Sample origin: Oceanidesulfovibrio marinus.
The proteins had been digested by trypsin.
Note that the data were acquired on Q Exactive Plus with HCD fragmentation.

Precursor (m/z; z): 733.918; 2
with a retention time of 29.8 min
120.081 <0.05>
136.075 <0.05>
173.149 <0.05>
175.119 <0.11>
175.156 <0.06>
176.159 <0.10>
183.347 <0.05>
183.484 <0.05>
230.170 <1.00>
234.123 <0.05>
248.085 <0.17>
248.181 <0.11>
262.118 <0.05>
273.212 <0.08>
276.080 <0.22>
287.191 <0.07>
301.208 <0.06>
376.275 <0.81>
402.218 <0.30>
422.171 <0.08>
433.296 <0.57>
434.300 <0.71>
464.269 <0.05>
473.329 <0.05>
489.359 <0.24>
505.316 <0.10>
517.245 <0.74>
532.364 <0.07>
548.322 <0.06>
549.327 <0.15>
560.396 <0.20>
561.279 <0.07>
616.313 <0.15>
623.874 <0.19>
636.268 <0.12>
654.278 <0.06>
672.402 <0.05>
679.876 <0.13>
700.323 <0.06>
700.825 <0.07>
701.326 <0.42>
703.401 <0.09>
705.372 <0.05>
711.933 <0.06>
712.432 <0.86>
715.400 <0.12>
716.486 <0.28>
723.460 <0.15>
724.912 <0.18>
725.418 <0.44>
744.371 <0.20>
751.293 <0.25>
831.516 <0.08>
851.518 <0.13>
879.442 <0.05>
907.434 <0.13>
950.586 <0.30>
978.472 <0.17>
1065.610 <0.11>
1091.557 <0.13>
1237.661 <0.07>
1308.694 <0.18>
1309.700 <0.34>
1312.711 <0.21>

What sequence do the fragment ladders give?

At charge 2+, a precursor m/z of 733.918 gives a neutral mass of 1465.821 Da.

y series from the C-terminal end, starting value H2O + H+ (19.018):
y1 376.275: +357.257 = K(+229.16)
y2 489.359: +113.084 = L/I
y3 560.396: +71.037 = A
y4 723.460: +163.064 = Y
y5 851.518: +128.058 = Q
y6 950.586: +99.068 = V
y7 1065.610: +115.024 = D
Remaining mass between the last y ion and MH+: 401.22 = possibly D + G, after taking off the terminal +229.16

b ladder, starting at 1.007 for a proton, read from the N-terminus:
b1 287.191: +286.184 = G with the terminal +229.16
b2 402.218: +115.027 = D
b3 517.245: +115.027 = D
b4 616.313: +99.068 = V
b5 744.371: +128.058 = Q
b6 907.434: +163.063 = Y
b7 978.472: +71.038 = A
b8 1091.557: +113.085 = L/I
Mass difference, last b ion to MH+ minus H2O: 357.26 = K(+229.16)

The assignment is (tmt)-GDDVQYALK(tmt), and calculation gives its mass as 1465.818 Da. The ladders do not distinguish L from I.

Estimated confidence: 99%
Interpreted peaks: 136.075: immonium Y, 230.170: whole tag, 287.191: b1, 376.275: y1, 402.218: b2, 489.359: y2, 517.245: b3, 560.396: y3, 616.313: b4, 723.460: y4, 724.912: parent-H2O 2+, 744.371: b5, 851.518: y5, 879.442: a6, 907.434: b6, 950.586: y6, 978.472: b7, 1065.610: y7, 1091.557: b8